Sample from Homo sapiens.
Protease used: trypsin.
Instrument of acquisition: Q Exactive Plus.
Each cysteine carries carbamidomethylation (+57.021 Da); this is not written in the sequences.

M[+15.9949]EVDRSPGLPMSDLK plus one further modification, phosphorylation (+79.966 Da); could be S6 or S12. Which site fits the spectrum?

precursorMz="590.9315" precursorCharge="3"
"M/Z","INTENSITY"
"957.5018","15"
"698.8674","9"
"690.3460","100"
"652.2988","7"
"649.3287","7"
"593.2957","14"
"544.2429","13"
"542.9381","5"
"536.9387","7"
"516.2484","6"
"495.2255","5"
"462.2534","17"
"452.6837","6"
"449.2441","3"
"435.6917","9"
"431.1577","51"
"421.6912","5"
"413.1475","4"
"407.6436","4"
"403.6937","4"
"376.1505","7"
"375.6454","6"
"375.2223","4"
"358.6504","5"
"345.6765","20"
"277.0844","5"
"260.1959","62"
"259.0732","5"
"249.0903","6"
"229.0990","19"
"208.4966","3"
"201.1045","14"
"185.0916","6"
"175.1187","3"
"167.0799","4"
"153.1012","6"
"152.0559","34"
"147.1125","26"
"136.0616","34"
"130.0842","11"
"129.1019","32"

The answer is S6, corresponding to M[+15.9949]EVDRS[+79.9663]PGLPMSDLK. The observation of y6 2+ at 345.6765, y4 at 462.2534 and y6 at 690.3460 is consistent with S6 and inconsistent with S12.

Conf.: 0.99
Explained peaks: 129.10 is y1-H2O, 130.08 is y1-NH3, 147.11 is y1, 201.10 is int. PM-CO, 229.10 is int. PM, 249.09 is a2, 259.07 is b2-H2O, 260.20 is y2, 277.08 is b2, 345.68 is y6 2+, 358.65 is b6-H3PO4 2+, 375.22 is y3, 376.15 is b3, 407.64 is b6 2+, 431.16 is int. PMSD, 435.69 is b8-H3PO4 2+, 462.25 is y4, 544.24 is int. PMSDL, 593.30 is y5, 649.33 is y12-H3PO4 2+, 690.35 is y6, 698.87 is y13-H3PO4 2+, 957.50 is y9